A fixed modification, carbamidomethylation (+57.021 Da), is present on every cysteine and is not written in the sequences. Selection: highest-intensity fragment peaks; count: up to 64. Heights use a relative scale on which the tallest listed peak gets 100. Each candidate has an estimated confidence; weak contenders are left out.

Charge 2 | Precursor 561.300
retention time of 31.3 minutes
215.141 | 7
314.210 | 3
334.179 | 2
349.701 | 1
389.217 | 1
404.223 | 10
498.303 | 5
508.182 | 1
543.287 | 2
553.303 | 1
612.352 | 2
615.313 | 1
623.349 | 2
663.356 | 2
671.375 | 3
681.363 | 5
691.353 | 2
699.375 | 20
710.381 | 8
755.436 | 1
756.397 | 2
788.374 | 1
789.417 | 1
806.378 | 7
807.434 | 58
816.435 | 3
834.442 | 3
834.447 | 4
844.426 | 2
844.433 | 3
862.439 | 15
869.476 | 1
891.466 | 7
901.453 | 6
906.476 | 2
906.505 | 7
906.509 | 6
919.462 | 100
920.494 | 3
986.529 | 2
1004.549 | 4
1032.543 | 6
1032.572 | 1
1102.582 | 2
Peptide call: IRLDGGSYGLA 0.50; IRIDGGSYGLA 0.50
I/L variants: identical fragment masses.
Ion assignments for the first candidate: [(498.30, "b4"), (699.38, "b7"), (862.44, "b8"), (919.46, "b9"), (1032.54, "b10"), (681.36, "b7-18"), (844.43, "b8-18"), (901.45, "b9-18"), (834.44, "a8"), (891.47, "a9"), (1004.55, "a10")]

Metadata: The analysed material came from Caulobacter vibrioides NA1000. Sample details: strain: NA1000; medium: PYE. The peptides result from digestion with trypsin. Mass spectrometer used: timsTOF Pro.